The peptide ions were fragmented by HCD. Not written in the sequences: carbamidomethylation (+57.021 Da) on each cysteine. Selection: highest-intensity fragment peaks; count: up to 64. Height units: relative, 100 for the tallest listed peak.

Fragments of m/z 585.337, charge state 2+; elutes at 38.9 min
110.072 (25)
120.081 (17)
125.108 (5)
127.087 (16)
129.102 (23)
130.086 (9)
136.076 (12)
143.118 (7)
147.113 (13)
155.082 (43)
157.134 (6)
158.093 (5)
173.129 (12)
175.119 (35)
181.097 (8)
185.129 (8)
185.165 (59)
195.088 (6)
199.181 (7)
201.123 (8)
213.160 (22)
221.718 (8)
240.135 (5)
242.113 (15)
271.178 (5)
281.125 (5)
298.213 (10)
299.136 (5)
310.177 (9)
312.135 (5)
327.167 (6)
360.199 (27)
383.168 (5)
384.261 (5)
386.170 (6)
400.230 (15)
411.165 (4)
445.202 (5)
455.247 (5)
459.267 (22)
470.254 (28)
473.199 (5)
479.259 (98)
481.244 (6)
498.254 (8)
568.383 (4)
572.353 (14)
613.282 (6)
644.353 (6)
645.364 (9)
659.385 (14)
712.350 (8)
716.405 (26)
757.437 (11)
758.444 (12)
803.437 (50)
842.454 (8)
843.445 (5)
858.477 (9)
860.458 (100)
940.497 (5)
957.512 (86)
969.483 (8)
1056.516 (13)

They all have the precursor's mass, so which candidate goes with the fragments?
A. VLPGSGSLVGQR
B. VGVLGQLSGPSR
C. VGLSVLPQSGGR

VLPGSGSLVGQR, choice A.

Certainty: 99%
Labelled peaks:
internal PG-CO	127.087
internal PG	155.082
y1-NH3+	158.093
internal SL-CO	173.129
y1+	175.119
a2+	185.165
internal SL	201.123
b2+	213.160
internal PGS	242.113
internal PGSG	299.136
y3+	360.199
internal PGSGS	386.170
y4+	459.267
y10-H2O++	470.254
y10++	479.259
y5+	572.353
y6+	659.385
y7+	716.405
y8+	803.437
y9-H2O+	842.454
y9+	860.458
y10+	957.512